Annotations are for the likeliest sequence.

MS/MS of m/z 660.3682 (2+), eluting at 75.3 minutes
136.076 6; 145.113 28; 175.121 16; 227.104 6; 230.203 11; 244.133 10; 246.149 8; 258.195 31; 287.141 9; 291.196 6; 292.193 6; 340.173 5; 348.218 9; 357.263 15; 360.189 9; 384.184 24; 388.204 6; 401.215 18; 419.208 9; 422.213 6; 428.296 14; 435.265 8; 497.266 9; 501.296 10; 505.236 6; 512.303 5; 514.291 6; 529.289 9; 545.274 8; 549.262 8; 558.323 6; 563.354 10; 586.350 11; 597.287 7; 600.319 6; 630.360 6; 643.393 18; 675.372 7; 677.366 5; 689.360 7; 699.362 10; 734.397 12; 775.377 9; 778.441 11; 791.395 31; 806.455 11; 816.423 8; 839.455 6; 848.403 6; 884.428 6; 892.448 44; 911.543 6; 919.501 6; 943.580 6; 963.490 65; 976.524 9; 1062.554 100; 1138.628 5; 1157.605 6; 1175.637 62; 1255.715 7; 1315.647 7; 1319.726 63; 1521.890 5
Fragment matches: 136.08: immonium Y, 175.12: y1+, 227.10: int. PE, 230.20: a1+, 258.20: b1+, 357.26: b2+, 384.18: y3-NH3+, 401.22: y3+, 428.30: b3+, 497.27: y4-NH3+, 514.29: y4+, 643.39: b6+, 677.37: y5+, 734.40: y6+, 791.40: y7+, 806.46: b7+, 892.45: y8+, 963.49: y9+, 1062.55: y10+
ID: (itraq4)-IVATGGYLPER - firm
Mods: an iTRAQ 4-plex tag on the N-terminus | Calculated mass: 1318.7367 Da | Backbone bonds with an ion: 9 of 10 | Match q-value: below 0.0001 | Protein: Beta-ketoacyl-[acyl-carrier-protein] synthase III (fabH, A0A2W1KB75) | Location: 8-18 | Species: Acidithiobacillus ferrooxidans | Measured neutral mass: 1318.722 Da

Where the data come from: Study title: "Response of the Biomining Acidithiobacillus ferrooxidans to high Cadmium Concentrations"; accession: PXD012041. Sample from Acidithiobacillus ferrooxidans ATCC 53993. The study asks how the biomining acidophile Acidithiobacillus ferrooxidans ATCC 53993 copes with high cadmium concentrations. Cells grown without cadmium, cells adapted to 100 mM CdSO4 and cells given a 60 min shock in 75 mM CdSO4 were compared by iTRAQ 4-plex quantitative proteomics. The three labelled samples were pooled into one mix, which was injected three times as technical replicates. Sample conditions: strain: ATCC 53993; material: cells; itraq mix: control (114), adapted to 100 mM CdSO4 (115), 60 min shock in 75 mM CdSO4 (116). Protease: trypsin. Acquisition instrument: TripleTOF 5600.